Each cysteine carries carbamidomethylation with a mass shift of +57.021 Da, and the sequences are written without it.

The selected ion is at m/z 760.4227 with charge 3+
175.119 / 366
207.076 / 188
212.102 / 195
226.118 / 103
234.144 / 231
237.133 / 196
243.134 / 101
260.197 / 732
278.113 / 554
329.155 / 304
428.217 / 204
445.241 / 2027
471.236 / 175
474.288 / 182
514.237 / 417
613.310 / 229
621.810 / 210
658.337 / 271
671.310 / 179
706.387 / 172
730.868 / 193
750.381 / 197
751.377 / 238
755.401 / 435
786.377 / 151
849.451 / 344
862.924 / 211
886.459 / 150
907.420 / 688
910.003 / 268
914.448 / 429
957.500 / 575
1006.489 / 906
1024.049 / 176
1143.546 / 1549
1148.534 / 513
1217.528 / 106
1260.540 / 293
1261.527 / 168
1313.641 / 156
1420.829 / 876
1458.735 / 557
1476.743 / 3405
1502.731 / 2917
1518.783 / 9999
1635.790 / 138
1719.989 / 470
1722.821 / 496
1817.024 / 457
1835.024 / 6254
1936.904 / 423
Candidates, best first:
1) RGDVLAAWSGIRPLVKDPNSK - 0.60
2) another sequence or form - 0.40
Observed mass: 2278.246 Da
Assigned peaks:
y2 234.144
b3 329.155
y4-NH3 428.217
y4 445.241
b16 1719.989
b17-H2O 1817.024
b17 1835.024

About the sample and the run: Species: Nematostella vectensis. The digest was prepared with trypsin. Acquired on Q Exactive. Fragment m/z values are singly charged equivalents where a charge could be assigned, and as recorded otherwise.